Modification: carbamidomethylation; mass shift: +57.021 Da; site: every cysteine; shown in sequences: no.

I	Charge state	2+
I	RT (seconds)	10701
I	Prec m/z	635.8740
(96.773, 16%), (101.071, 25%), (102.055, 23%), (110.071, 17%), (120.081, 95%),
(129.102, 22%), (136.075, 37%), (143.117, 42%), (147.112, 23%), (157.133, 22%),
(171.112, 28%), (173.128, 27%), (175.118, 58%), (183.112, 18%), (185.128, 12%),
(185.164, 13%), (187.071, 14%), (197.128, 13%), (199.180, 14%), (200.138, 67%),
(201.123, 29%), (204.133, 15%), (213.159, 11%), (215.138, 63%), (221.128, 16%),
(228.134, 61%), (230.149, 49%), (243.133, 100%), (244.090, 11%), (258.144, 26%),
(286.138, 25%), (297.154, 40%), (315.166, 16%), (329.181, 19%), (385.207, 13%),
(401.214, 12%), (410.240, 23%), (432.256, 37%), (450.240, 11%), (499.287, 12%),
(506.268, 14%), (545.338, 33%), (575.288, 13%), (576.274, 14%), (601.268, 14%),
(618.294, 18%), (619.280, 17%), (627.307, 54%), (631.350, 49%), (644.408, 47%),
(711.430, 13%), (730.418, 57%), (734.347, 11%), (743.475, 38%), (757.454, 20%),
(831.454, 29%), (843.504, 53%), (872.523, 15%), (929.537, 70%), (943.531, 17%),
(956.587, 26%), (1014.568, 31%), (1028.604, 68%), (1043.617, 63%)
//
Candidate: NLSLLVSQIQR - confident, 99%
PTMs: none
Chemical formula: C55H99N17O17
Precursor error: -5.5 ppm
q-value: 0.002
Residues whose order the peaks leave open: N1-L2, S7-Q10
Identified fragments: y1 175.118, y5 631.350, y6 730.418, y7 843.504, y8 956.587, y9 1043.617, b2 228.134, b3 315.166, b3-H2O 297.154, b4-H2O 410.240, a2 200.138, SQI internal 329.181, Q immonium 101.071

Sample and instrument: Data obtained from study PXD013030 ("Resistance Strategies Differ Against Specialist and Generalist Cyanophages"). Sample conditions: organism: Synechococcus; treatment: cyanophage infection. The proteins were cleaved with trypsin. Fragmentation was carried out by HCD, with Q Exactive as the instrument.